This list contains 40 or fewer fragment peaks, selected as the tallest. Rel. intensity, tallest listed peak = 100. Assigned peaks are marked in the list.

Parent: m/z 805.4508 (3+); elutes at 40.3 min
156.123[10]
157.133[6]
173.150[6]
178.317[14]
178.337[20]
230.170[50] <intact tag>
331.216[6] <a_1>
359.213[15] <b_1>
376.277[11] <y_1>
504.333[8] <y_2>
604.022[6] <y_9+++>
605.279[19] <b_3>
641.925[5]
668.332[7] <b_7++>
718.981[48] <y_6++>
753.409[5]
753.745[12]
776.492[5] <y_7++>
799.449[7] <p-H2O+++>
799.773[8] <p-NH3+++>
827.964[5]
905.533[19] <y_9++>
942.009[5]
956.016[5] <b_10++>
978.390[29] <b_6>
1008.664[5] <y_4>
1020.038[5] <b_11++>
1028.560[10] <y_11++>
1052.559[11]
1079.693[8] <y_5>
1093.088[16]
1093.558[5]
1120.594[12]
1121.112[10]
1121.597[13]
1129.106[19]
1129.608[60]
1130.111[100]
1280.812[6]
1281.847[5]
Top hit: [+229.1629]-EMDEEDK[+229.1629]AFK[+229.1629]QK[+229.1629]
Match confidence: 99%
Modified residues: a TMT 6/10/11-plex tag on the N-terminus, a TMT 6/10/11-plex tag on K7, a TMT 6/10/11-plex tag on K10 and a TMT 6/10/11-plex tag on K12 | Calculated monoisotopic mass: 2413.3334 Da | Precursor error: -1.2 ppm | Matched intensity: 44% | Cleavages seen: 8 of 11 | Organism: Homo sapiens

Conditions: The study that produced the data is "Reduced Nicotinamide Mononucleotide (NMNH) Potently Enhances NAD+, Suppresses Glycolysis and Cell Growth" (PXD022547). The sample was obtained from Homo sapiens. Recorded for this sample: material: cultured cells. The peptides come from proteins digested with trypsin. Recorded with HCD fragmentation (instrument: Orbitrap Fusion Lumos).